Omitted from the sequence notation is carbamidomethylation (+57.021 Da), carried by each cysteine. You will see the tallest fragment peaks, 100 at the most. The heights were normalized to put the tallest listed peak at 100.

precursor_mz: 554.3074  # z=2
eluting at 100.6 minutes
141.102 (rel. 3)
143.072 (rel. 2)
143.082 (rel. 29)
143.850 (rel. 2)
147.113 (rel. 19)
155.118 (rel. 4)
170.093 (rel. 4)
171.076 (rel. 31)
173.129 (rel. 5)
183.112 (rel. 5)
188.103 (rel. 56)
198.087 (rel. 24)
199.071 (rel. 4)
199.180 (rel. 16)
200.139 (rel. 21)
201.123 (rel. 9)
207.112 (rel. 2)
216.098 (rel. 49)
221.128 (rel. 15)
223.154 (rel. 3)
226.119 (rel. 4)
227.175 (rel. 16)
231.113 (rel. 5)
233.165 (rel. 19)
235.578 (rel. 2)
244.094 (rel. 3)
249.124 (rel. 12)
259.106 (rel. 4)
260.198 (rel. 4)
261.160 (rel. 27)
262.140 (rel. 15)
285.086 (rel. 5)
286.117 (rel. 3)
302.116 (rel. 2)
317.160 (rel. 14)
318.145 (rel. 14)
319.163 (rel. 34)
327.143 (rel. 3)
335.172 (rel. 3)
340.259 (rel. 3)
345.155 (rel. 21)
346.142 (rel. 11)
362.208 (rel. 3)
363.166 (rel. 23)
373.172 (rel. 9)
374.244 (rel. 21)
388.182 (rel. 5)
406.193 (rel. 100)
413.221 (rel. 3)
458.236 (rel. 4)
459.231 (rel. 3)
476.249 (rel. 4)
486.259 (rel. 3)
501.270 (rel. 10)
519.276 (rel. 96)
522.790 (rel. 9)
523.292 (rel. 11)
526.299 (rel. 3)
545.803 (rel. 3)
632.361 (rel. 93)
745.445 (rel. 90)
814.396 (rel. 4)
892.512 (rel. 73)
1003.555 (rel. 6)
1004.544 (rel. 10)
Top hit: NTFLIISGDK [confident, 99%]
Molecular formula: C50H82N12O16 | Bonds covered: 8 of 9 | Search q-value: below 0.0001 | From protein: Transcriptional regulator (B9G79_02165, A0A1Z3N4Q6) | Observed mass: 1106.600 Da
Matched peaks:
y4 406.19
y5 519.28
y6 632.36
y7 745.45
y8 892.51
a2 188.10
b2 216.10
y3 319.16
int(FL) 261.16
b2-H2O 198.09
b3 363.17
int(FLI) 374.24
b3-H2O 345.16
int(FL-CO) 233.17
y1 147.11
int(LI) 227.18
int(LI-CO) 199.18
int(TF-CO) 221.13
y2 262.14
int(TF) 249.12
b3-NH3 346.14
y5-H2O 501.27
int(ISGD) 373.17
int(IS) 201.12
int(IS-H2O) 183.11
int(IS-CO) 173.13
int(TF-H2O) 231.11
y4-H2O 388.18
b4 476.25
b4-H2O 458.24
b2-NH3 199.07
int(TFL) 362.21
int(LII) 340.26
a3 335.17

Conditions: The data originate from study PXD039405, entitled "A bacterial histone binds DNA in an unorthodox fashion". Experimental condition: organism: Bdellovibrio bacteriovorus; material: cells; extract: whole cell extract; method: Q Exactive, HCD, 120 min gradient. The digest was prepared with trypsin. Ion dissociation was performed by HCD.